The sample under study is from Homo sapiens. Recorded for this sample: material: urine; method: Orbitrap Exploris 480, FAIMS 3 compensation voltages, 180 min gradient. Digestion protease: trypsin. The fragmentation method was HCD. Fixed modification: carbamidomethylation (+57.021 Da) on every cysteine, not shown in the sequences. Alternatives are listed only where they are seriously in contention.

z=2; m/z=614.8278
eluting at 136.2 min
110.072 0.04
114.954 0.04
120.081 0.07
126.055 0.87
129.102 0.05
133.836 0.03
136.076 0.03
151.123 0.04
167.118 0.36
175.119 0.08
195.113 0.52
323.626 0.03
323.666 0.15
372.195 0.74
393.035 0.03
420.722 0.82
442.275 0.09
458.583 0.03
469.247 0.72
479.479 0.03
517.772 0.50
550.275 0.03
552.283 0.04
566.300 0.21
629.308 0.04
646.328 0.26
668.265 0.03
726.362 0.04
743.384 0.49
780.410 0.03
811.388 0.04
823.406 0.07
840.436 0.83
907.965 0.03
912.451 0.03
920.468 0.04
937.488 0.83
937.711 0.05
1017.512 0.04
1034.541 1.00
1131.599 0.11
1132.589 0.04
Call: PPPPPPPYGPGR
How sure: 99%
Formula: C59H85N15O14; Monoisotopic mass: 1227.6400 Da; Mass error: +0.8 ppm; Neutral mass: 1227.641 Da
Ions assigned: 136.076 imm. Y, 167.118 a2, 175.119 y1, 195.113 b2, 323.666 y6^2+, 372.195 y7^2+, 420.722 y8^2+, 469.247 y9^2+, 517.772 y10^2+, 552.283 PPPPY internal, 566.300 y11^2+, 629.308 y6-17, 646.328 y6, 726.362 y7-17, 743.384 y7, 823.406 y8-17, 840.436 y8, 920.468 y9-17, 937.488 y9, 1017.512 y10-17, 1034.541 y10, 1131.599 y11